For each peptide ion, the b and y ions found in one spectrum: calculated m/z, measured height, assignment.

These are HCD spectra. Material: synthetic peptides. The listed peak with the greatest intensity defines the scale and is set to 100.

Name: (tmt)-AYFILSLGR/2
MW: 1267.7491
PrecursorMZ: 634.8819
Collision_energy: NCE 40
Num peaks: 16
175.119 94 y1
232.140 17 y2
301.207 91 b1
345.224 14 y3
432.257 21 y4
464.271 55 b2
545.341 23 y5
611.339 100 b3
658.425 20 y6
724.423 86 b4
805.493 26 y7
837.507 36 b5
924.539 30 b6
968.556 34 y8
1037.623 2 b7
1094.645 11 b8

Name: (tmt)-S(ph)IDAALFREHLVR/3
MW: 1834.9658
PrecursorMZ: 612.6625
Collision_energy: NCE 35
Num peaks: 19
175.119 67 y1
262.669 2 y4(2+)
274.187 4 y2
387.271 5 y3
397.169 10 b1
478.775 5 y7(2+)
524.330 16 y4
535.317 9 y8(2+)
570.835 4 y9(2+)
606.354 100 y10(2+)
625.280 15 b3
653.373 11 y5
656.829 3 b9(2+)
663.867 6 y11(2+)
696.317 5 b4
720.410 9 y12(2+)
725.358 9 b10(2+)
767.354 7 b5
880.438 4 b6

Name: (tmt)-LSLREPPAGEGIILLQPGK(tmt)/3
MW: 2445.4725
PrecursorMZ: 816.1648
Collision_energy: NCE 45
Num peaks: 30
265.679 4 y3(2+)
343.254 13 b1
350.239 5 b4(2+)
376.276 31 y1
414.761 3 b5(2+)
430.286 10 b2
433.297 33 y2
463.287 4 b6(2+)
511.813 2 b7(2+)
530.350 100 y3
543.370 8 b3
547.332 2 b8(2+)
575.843 5 b9(2+)
640.364 32 b10(2+)
658.409 5 y4
668.875 73 b11(2+)
699.471 9 b4
725.417 28 b12(2+)
771.493 5 y5
781.959 11 b13(2+)
828.514 11 b5
838.501 2 b14(2+)
884.577 3 y6
925.567 1 b6
1093.657 2 b8
1150.678 2 b9
1279.721 8 b10
1336.742 23 b11
1449.826 5 b12
1562.910 1 b13

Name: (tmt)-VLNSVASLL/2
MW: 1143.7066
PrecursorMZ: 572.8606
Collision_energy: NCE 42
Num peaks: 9
132.102 4 y1
245.186 8 y2
329.239 22 b1
442.323 24 b2
556.366 42 b3
643.398 100 b4
742.466 30 b5
813.503 22 b6
900.535 9 b7

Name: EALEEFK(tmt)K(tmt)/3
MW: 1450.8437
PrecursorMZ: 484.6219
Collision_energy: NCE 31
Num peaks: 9
201.087 17 b2
314.171 3 b3
367.270 28 y2(2+)
376.276 35 y1
440.805 60 y3(2+)
505.326 96 y4(2+)
569.847 100 y5(2+)
626.389 45 y6(2+)
661.908 5 y7(2+)

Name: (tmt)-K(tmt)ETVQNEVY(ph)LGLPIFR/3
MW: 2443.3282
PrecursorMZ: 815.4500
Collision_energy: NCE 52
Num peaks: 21
175.119 100 y1
294.218 17 b1(2+)
322.187 32 y2
358.739 77 b2(2+)
409.263 85 b3(2+)
435.271 7 y3
458.797 36 b4(2+)
522.826 58 b5(2+)
532.324 67 y4
579.848 47 b6(2+)
587.428 29 b1
644.369 52 b7(2+)
645.408 14 y5
693.903 6 b8(2+)
702.430 23 y6
716.471 28 b2
815.514 12 y7
817.518 19 b3
916.587 9 b4
1044.645 8 b5
1058.543 4 y8

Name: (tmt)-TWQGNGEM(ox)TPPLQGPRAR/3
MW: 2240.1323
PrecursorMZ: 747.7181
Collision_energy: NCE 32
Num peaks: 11
175.119 33 y1
331.218 22 b1
496.293 100 y9(2+)
517.297 11 b2
546.817 11 y10(2+)
620.335 11 y11(2+)
645.356 22 b3
816.420 11 b5
991.580 22 y9
1002.484 22 b7
1034.018 11 b17(2+)

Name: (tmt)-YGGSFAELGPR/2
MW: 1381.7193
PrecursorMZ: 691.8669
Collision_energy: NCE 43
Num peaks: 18
175.119 100 y1
272.172 19 y2
329.193 25 y3
393.234 35 b1
442.277 96 y4
450.255 21 b2
507.276 18 b3
571.320 10 y5
594.308 43 b4
642.357 10 y6
741.377 72 b5
789.425 8 y7
812.414 59 b6
933.479 14 y9
941.457 70 b7
990.500 44 y10
1054.541 10 b8
1111.562 10 b9

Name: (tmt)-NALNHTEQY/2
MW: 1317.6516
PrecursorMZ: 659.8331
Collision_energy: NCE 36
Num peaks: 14
182.081 5 y1
310.140 4 y2
344.213 6 b1
390.222 26 b5(2+)
415.250 17 b2
440.746 21 b6(2+)
505.267 20 b7(2+)
528.334 28 b3
569.296 11 b8(2+)
642.377 100 b4
677.289 2 y5
779.436 17 b5
880.484 4 b6
1009.526 3 b7

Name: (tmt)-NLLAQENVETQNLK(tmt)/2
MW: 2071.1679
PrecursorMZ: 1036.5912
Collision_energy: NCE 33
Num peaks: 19
344.213 71 b1
376.276 81 y1
457.297 100 b2
489.360 29 y2
570.381 92 b3
603.403 31 y3
641.418 65 b4
731.461 9 y4
769.477 36 b5
832.509 31 y5
898.520 40 b6
961.552 37 y6
1012.562 31 b7
1060.620 7 y7
1111.631 20 b8
1174.663 24 y8
1240.673 22 b9
1303.706 11 y9
1502.801 28 y11

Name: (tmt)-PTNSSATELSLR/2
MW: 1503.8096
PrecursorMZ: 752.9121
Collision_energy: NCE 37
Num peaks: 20
175.119 100 y1
288.203 17 y2
375.235 11 y3
428.271 22 b2
488.319 72 y4
542.314 28 b3
617.362 6 y5
629.346 17 b4
716.378 28 b5
718.409 11 y6
787.415 33 b6
789.446 17 y7
876.479 17 y8
888.462 33 b7
963.511 22 y9
1017.505 56 b8
1077.553 17 y10
1130.589 17 b9
1178.601 17 y11
1217.621 17 b10

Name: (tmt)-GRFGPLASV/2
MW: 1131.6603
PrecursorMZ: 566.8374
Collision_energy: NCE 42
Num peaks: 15
118.086 37 y1
205.118 100 y2
276.155 6 y3
324.195 23 b4(2+)
372.721 54 b5(2+)
429.263 69 b6(2+)
443.293 14 b2
464.782 51 b7(2+)
486.292 17 y5
508.298 31 b8(2+)
543.314 3 y6
647.383 9 b4
744.435 14 b5
857.519 17 b6
928.557 6 b7

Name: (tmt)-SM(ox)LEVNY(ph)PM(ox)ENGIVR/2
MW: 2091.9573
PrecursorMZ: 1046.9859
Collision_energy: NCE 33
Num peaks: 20
175.119 100 y1
274.187 26 y2
317.202 54 b1
387.271 9 y3
444.293 31 y4
464.238 32 b2
558.336 51 y5
577.322 25 b3
687.378 13 y6
706.364 51 b4
805.433 39 b5
919.476 29 b6
931.467 43 y8
1162.505 43 b7
1174.496 7 y9
1288.539 18 y10
1387.608 19 y11
1516.650 5 y12
1535.636 4 b10
1629.734 5 y13